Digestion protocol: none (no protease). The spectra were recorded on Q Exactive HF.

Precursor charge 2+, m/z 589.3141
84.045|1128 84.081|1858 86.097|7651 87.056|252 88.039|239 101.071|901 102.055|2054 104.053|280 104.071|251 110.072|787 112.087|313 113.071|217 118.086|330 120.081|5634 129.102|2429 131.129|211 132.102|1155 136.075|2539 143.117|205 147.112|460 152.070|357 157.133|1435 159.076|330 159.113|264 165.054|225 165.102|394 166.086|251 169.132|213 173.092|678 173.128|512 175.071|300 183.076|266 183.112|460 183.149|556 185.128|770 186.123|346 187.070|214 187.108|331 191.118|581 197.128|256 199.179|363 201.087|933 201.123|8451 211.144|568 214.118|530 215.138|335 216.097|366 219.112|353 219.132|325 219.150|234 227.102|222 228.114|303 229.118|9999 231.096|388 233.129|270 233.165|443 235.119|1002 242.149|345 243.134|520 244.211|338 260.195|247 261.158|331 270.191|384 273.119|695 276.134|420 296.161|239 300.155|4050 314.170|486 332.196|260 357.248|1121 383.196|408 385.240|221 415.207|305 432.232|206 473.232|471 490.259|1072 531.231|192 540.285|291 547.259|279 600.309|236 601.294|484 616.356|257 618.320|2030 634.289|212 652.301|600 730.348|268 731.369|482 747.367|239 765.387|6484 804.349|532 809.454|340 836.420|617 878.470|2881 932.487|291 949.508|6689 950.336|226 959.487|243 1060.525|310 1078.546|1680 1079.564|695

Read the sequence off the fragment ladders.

The precursor is at m/z 589.3141, its charge is 2+, and its neutral mass is 1176.614 Da.

For the y series, read from the C-terminus and start from water plus a proton (19.018):
y1 132.102: +113.084 = L/I
y2 219.132: +87.030 = S
y4 490.259: +271.127 = a gap that could be D + R
y5 618.320: +128.061 = Q
y6 765.387: +147.067 = F
y7 878.470: +113.083 = L/I
y8 949.508: +71.038 = A
y9 1078.546: +129.038 = E
Spacing between the final y ion and MH+: 99.07 = V

Start at 1.007 (a proton) and follow the b series from the N-terminus:
b2 229.118: +228.111 = a gap that could be D + L/I, or E + V, or M + P
b3 300.155: +71.037 = A
b ion 959.487: +659.332 = an unresolved gap
What is left from the last b ion to MH+ less water: 200.12 = a gap that could be L/I + S, or T + V

So far the sequence reads VEALFQ[271.127]SL, with masses in place of the unread parts. L is written for L/I.

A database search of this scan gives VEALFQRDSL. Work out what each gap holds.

The gap of 271.127 is RD, calculated 271.128.
The peptide's calculated mass is 1176.614 Da.

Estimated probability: 0.99
Annotated peaks: 84.05 imm(E-H2O), 86.10 imm(L/I), 88.04 imm(D), 101.07 imm(Q), 102.06 imm(E), 112.09 imm(R-NH3), 120.08 imm(F), 132.10 y1, 157.13 AL-CO internal, 173.09 EA-CO internal, 183.08 EA-H2O internal, 185.13 AL internal, 201.09 EA internal, 201.12 a2, 219.13 y2, 229.12 b2, 233.17 LF-CO internal, 261.16 LF internal, 276.13 FQ internal, 296.16 EAL-H2O internal, 300.16 b3, 314.17 EAL internal, 332.20 ALF internal, 383.20 y6++, 432.23 FQR internal, 473.23 y4-NH3, 490.26 y4, 547.26 FQRD internal, 600.31 y5-H2O, 601.29 y5-NH3, 618.32 y5, 747.37 y6-H2O, 765.39 y6, 878.47 y7, 932.49 y8-NH3, 949.51 y8, 959.49 b8, 1078.55 y9